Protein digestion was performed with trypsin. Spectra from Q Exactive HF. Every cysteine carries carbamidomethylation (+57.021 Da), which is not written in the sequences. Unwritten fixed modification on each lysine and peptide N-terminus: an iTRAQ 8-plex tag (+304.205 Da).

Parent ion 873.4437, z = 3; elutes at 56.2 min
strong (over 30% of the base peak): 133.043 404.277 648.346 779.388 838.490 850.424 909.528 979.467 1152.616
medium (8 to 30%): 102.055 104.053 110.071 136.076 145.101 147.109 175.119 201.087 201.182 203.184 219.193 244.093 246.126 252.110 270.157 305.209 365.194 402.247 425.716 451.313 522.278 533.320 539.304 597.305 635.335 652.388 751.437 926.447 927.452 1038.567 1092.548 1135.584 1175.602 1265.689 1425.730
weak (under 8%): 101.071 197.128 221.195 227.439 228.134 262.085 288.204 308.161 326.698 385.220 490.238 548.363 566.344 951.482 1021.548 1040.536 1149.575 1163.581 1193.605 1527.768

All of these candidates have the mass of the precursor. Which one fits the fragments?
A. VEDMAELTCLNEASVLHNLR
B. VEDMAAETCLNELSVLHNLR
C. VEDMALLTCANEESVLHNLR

Candidate A: VEDMAELTCLNEASVLHNLR. Matching the b and y ions to the spectrum gives 21 for A, 13 for B and 13 for C.

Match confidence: firm
Ion assignments: 979.467 [b6], 648.346 [b3], 850.424 [b5], 779.388 [b4], 133.043 [imm(C(cam))], 909.528 [y8], 404.277 [b1], 1152.616 [y10], 838.490 [y7], 110.071 [imm(H)], 539.304 [y4], 652.388 [y5], 102.055 [imm(E)], 1092.548 [b7], 1038.567 [y9], 402.247 [y3], 533.320 [b2], 175.119 [y1], 104.053 [imm(M)], 252.110 [internal-HN], 1175.602 [b8-H2O], 201.087 [internal-AE], 1425.730 [y12], 365.194 [internal-LHN], 1135.584 [y10-NH3], 1265.689 [y11], 270.157 [y4^2], 522.278 [y4-NH3], 244.093 [internal-NE], 385.220 [y3-NH3], 262.085 [internal-TC], 326.698 [y5^2], 1021.548 [y9-NH3], 228.134 [internal-LN], 288.204 [y2], 1193.605 [b8]